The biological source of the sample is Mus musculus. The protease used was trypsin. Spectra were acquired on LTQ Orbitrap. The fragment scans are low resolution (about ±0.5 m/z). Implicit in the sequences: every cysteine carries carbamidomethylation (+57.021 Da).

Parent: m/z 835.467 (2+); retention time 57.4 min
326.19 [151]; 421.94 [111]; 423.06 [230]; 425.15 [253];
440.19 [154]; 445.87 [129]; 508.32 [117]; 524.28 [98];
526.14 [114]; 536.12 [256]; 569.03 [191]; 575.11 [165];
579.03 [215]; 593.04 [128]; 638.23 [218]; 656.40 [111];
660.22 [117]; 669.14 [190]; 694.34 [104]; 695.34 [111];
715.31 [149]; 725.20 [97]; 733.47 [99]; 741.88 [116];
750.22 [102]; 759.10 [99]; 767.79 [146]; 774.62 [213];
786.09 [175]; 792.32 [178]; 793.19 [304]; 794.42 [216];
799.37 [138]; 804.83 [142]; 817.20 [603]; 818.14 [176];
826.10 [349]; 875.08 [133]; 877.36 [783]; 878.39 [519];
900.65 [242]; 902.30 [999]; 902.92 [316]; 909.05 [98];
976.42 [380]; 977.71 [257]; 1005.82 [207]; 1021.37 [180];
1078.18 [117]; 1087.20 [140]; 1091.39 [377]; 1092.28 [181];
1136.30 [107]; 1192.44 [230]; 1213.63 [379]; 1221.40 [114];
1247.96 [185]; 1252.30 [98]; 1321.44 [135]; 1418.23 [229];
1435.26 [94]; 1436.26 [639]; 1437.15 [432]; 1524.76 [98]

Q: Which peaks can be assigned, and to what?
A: 423.06 is y4 | 536.12 is y5 +L | 877.36 is y8 +PMI | 976.42 is y9 +V | 1091.39 is y10 +D | 1321.44 is y12 +TE | 579.03 is b5 | 793.19 is b7 +DV | 1021.37 is b9 +PM | 826.10 is precursor-H2O++ | 878.39 is y8 M+1 | 1092.28 is y10 M+1

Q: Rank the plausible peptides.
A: {"VK(+6.02)DTEDVPMILVGNK(+6.02)": "very strong"}

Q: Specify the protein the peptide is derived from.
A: Ras-related protein Rap-1A (Rap1a, P62835), residues 103 to 117; the same sequence is also encoded elsewhere (other genes: 1).

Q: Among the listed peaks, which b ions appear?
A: b5, b7 and b9.

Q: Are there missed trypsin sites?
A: No, none.